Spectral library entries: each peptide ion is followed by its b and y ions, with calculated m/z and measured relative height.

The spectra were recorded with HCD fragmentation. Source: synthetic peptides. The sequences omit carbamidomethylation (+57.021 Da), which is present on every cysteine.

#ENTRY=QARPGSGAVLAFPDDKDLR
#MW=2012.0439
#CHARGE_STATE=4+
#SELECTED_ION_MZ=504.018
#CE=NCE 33
175.119:12% "y1+"
266.166:3% "y4++"
288.203:69% "y2+"
323.680:11% "y5++"
327.670:3% "b7++"
363.188:10% "b8++"
381.193:5% "y6++"
403.230:7% "y3+"
412.722:8% "b9++"
429.719:100% "y7++"
469.264:4% "b10++"
503.254:42% "y8++"
531.325:11% "y4+"
538.772:17% "y9++"
595.314:19% "y10++"
597.310:5% "b6+"
646.352:18% "y5+"
654.332:11% "b7+"
725.369:44% "b8+"
761.379:21% "y6+"
824.437:24% "b9+"
858.432:97% "y7+"
1005.500:9% "y8+"
1008.559:3% "b11+"
1076.537:10% "y9+"

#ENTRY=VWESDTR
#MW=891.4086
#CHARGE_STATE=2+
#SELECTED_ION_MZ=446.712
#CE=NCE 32
175.119:8% "y1+"
276.167:41% "y2+"
286.155:15% "b2+"
391.194:4% "y3+"
397.177:1% "y6++"
415.198:1% "b3+"
478.226:35% "y4+"
607.268:100% "y5+"
617.257:1% "b5+"
793.348:38% "y6+"

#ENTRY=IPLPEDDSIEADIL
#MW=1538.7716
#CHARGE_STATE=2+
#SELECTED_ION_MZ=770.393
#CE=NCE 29
132.102:4% "y1+"
211.144:5% "b2+"
245.186:14% "y2+"
324.228:4% "b3+"
550.324:3% "b5+"
780.377:4% "b7+"
867.409:22% "b8+"
980.494:39% "b9+"
1109.536:21% "b10+"
1180.573:7% "b11+"
1295.600:100% "b12+"

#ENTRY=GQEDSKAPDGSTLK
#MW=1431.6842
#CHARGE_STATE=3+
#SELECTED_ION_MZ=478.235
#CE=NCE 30
147.113:37% "y1+"
186.087:62% "b2+"
260.197:7% "y2+"
359.193:59% "y7++"
502.275:34% "y10++"
505.298:34% "y5+"
559.788:35% "y11++"
620.325:23% "y6+"
624.309:85% "y12++"
717.378:100% "y7+"
788.415:46% "y8+"